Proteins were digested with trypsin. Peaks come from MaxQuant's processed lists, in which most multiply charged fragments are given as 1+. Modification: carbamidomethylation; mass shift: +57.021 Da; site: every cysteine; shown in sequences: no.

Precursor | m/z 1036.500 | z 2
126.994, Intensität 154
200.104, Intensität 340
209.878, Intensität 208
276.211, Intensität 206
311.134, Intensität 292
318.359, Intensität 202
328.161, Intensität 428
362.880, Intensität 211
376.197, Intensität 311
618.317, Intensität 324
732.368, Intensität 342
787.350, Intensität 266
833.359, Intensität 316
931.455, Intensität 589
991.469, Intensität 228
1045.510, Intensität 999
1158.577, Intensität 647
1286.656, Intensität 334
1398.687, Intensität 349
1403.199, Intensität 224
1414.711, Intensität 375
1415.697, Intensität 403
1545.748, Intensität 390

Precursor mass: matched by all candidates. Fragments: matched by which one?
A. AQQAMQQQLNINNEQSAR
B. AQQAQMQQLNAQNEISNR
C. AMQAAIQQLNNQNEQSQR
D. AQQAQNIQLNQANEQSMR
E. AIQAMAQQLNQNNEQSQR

Choose B, AQQAQMQQLNAQNEISNR. A count of matched b and y ions gives 7 for A, 11 for B, 0 for C, 3 for D and 0 for E.

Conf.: 99%
Fragment matches:
200.10 b2
311.13 b3-NH3
328.16 b3
376.20 y3
618.32 y5
732.37 y6
931.46 y8
1045.51 y9
1158.58 y10
1286.66 y11
1414.71 y12
1545.75 y13